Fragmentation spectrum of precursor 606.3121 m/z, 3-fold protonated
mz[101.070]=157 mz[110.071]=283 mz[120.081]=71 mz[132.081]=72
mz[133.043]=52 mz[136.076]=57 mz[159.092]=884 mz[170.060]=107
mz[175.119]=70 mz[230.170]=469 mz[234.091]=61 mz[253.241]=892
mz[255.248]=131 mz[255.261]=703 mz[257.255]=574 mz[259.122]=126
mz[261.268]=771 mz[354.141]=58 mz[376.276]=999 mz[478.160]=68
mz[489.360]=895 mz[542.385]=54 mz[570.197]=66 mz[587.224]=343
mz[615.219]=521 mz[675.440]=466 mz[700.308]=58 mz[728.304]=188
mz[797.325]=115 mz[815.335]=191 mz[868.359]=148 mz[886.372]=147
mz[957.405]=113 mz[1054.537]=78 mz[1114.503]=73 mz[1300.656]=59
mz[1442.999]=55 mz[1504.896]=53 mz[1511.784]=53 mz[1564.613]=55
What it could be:
* C[+57.0215]TTDHISAAGQWLK[+229.1629]: confident
Chemical formula: C76[13C]4H126N21[15N]O24S
Monoisotopic mass: 1815.9141 Da
Share of listed intensity explained: 60%
Cleavages seen: 9 of 13
Neutral mass: 1815.914 Da
Stretches of unproven order: C1-D4, G10-Q11
Peak labels: Imm-Q (101.070); Imm-H (110.071); a1 (133.043); Imm-W (159.092); tag ion (230.170); a2 (234.091); int TDH (354.141); y1 (376.276); b4 (478.160); y2 (489.360); a5 (587.224); b5 (615.219); y3 (675.440); a6 (700.308); b6 (728.304); b7-H2O (797.325); b7 (815.335); b8-H2O (868.359); b8 (886.372); b9 (957.405)

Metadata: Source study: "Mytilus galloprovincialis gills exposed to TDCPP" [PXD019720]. The specimen is from Mytilus galloprovincialis. Recorded for this sample: run type: fraction series; material: gills; mixed conditions: control, solvent control (acetone) and TDCPP 10 µg/L at 7 and 28 days; extract: high pH reversed-phase peptide fraction; fraction: fraction 6. The protease used was trypsin. Acquisition instrument: LTQ Orbitrap Elite.